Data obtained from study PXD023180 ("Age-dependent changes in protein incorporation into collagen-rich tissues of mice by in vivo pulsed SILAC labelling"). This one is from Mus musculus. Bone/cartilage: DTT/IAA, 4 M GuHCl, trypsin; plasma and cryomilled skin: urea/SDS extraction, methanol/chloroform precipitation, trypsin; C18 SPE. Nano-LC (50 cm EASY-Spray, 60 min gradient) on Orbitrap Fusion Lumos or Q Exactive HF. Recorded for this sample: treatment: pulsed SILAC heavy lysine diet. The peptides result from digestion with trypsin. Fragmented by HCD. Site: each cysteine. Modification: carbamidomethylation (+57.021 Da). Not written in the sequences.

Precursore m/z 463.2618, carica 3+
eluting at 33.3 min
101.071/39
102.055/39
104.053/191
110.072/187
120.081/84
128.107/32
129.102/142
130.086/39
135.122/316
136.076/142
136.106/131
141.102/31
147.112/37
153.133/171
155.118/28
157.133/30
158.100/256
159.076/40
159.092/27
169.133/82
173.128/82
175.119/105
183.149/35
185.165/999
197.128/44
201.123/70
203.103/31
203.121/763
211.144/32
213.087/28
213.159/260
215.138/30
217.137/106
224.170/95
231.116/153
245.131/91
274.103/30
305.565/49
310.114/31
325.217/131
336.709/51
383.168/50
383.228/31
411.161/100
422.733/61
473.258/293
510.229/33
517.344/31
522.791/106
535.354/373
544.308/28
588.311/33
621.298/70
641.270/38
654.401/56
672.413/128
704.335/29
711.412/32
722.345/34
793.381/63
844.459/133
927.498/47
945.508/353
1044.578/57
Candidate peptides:
- VIMVTGDHPITAK[+6.0201], 99%
Chemical formula: C55[13C]6H104N16O18S | Precursor error: -0.1 ppm | Intensity explained: 78% | Residues whose order the peaks leave open: V1-I2, G6-D7, P9-I10
Peak identities:
101.071/39 [unknown]
102.055/39 [unknown]
104.053/191 [imm. M]
110.072/187 [imm. H]
120.081/84 [unknown]
128.107/32 [unknown]
129.102/142 [unknown]
130.086/39 [unknown]
135.122/316 [y1-H2O]
136.076/142 [unknown]
136.106/131 [y1-NH3]
141.102/31 [unknown]
147.112/37 [unknown]
153.133/171 [y1]
155.118/28 [unknown]
157.133/30 [unknown]
158.100/256 [unknown]
159.076/40 [int. TG]
159.092/27 [unknown]
169.133/82 [unknown]
173.128/82 [int. VT-CO]
175.119/105 [unknown]
183.149/35 [unknown]
185.165/999 [a2]
197.128/44 [int. IT-H2O]
201.123/70 [int. VT]
203.103/31 [unknown]
203.121/763 [int. MV-CO]
211.144/32 [y4-NH3++]
213.087/28 [unknown]
213.159/260 [b2]
215.138/30 [int. IT]
217.137/106 [int. IM-CO]
224.170/95 [y2]
231.116/153 [int. MV]
245.131/91 [int. IM]
274.103/30 [int. TGD]
305.565/49 [unknown]
310.114/31 [int. GDH]
325.217/131 [y3]
336.709/51 [y6++]
383.168/50 [unknown]
383.228/31 [int. PITA]
411.161/100 [int. TGDH]
422.733/61 [y8++]
473.258/293 [y9++]
510.229/33 [unknown]
517.344/31 [y5-H2O]
522.791/106 [y10++]
535.354/373 [y5]
544.308/28 [unknown]
588.311/33 [y11++]
621.298/70 [unknown]
641.270/38 [unknown]
654.401/56 [y6-H2O]
672.413/128 [y6]
704.335/29 [unknown]
711.412/32 [unknown]
722.345/34 [unknown]
793.381/63 [unknown]
844.459/133 [y8]
927.498/47 [y9-H2O]
945.508/353 [y9]
1044.578/57 [y10]